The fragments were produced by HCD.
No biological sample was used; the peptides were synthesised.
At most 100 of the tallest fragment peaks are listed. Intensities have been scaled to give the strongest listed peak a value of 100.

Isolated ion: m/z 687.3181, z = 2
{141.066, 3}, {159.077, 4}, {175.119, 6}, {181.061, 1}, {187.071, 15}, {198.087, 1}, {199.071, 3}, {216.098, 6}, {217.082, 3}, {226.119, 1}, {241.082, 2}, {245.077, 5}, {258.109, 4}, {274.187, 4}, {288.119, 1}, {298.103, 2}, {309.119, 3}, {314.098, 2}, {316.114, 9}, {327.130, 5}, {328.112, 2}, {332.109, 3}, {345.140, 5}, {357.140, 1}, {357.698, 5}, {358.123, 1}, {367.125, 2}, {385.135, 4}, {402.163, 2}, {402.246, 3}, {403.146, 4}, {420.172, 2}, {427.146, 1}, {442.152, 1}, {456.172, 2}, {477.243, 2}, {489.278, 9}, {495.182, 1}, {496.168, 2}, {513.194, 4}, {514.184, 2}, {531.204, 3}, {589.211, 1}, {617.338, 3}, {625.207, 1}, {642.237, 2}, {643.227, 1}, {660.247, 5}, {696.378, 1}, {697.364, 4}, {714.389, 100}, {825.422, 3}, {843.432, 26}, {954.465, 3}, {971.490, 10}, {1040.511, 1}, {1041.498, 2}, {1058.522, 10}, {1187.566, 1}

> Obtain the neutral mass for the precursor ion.
First m/z − 1.00728, then × 2: 1372.622 Da.

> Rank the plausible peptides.
1. ADESQEPQSQVR (prob. 0.99)

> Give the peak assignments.
714.389 y6, 843.432 y7, 187.071 b2, 1058.522 y9, 971.490 y8, 489.278 y4, 316.114 b3, 216.098 internal SQ, 175.119 y1, 357.698 y6++, 327.130 internal ESQ-H2O, 345.140 internal ESQ, 245.077 internal DE, 660.247 b6, 274.187 y2, 403.146 b4, 159.077 a2, 258.109 internal QE, 513.194 b5-H2O, 385.135 b4-H2O, 697.364 y6-NH3, 531.204 b5, 402.246 y3, 954.465 y8-NH3, 825.422 y7-H2O, 617.338 y5, 217.082 internal ES, 199.071 internal ES-H2O, 332.109 internal DES, 642.237 b6-H2O, 298.103 b3-H2O, 477.243 y8-H2O++, 1041.498 y9-NH3, 314.098 internal DES-H2O, 1187.566 y10, 198.087 internal SQ-H2O, 226.119 internal PQ, 288.119 a3, 696.378 y6-H2O, 1040.511 y9-H2O

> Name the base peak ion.
At m/z 714.389: y6, corresponding to the last 6 residues (PQSQVR), charge 1+.

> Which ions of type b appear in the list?
b2, b3, b4, b5 and b6.

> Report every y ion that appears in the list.
y1, y2, y3, y4, y5, y6, y7, y8, y9 and y10.

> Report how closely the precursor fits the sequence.
Computed m/z 687.3182, giving -0.2 ppm error.